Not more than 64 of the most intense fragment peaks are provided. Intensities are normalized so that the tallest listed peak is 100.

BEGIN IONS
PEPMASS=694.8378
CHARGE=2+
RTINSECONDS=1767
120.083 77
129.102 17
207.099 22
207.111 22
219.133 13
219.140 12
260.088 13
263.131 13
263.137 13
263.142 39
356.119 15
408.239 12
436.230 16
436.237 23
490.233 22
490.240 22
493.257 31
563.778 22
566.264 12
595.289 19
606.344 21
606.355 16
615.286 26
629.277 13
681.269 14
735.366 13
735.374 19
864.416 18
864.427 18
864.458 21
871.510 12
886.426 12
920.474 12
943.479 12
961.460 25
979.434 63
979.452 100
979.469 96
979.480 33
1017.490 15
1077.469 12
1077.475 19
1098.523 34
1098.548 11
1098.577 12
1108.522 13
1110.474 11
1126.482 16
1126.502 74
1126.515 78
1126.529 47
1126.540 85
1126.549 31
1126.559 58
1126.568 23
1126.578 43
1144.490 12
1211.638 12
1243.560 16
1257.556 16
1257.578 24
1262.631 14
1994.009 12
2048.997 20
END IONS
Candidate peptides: {"LGQHGLEEDFML": 0.99}
Modifications: none
Chemical formula: C61H93N15O20S
Precursor mass error: +12.1 ppm
Matched intensity: 33%
Cleavages seen: 8 of 11
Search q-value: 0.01
Source protein: Serglycin (SRGN, P10124)
Position in protein: 147-158
Taxon: Homo sapiens
Observed mass: 1387.661 Da
Labelled peaks:
imm. F	120.083
y2	263.142
a4	408.239
b4	436.230
b9++	490.233
b5	493.257
b10++	563.778
b6	606.344
b11++	629.277
b7	735.374
b8	864.416
b9-H2O	961.460
b9	979.452
a10	1098.523
b10-H2O	1108.522
b10	1126.515
b11	1257.556

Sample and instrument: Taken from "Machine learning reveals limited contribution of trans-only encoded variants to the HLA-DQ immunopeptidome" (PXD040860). Taxonomy: Homo sapiens. No digest: the peptides were measured without adding a protease. MS used: TripleTOF 5600.